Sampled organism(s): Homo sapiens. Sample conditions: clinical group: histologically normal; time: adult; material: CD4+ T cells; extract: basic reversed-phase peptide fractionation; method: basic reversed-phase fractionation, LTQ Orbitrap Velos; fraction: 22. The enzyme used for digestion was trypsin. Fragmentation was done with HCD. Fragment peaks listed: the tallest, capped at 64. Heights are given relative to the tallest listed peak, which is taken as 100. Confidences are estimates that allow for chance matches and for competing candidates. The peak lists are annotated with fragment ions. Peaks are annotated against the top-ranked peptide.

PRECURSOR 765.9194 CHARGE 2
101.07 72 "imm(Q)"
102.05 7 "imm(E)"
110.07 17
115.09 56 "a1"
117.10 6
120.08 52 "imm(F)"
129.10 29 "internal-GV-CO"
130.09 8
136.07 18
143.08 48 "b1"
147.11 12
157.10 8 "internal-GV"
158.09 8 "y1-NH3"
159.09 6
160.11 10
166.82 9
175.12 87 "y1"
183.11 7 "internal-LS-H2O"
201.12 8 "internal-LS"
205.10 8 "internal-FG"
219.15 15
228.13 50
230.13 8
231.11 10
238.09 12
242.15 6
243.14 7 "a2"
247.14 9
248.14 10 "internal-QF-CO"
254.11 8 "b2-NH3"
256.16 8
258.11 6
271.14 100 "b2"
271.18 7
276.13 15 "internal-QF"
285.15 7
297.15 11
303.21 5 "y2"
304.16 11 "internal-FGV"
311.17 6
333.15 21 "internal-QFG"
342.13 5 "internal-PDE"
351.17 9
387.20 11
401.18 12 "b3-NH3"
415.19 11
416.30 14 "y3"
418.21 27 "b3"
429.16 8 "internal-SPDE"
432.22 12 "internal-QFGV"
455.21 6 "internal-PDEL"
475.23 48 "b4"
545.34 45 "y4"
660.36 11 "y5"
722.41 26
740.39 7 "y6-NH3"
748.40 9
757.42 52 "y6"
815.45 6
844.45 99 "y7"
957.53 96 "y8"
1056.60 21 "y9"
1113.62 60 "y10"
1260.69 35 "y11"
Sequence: (+43.01)-VQFGVLSPDELKR
Chance of being right: 0.99
PTMs: carbamylation on the N-terminus
Elemental formula: C68H111N19O21
Calculated monoisotopic mass: 1529.8202 Da
Share of listed intensity explained: 78%
Protein: DNA-directed RNA polymerase II subunit RPB1 (POLR2A, P24928)
Location: 21-33
Taxon: Homo sapiens
Observed mass: 1529.824 Da
Stretches of unproven order: none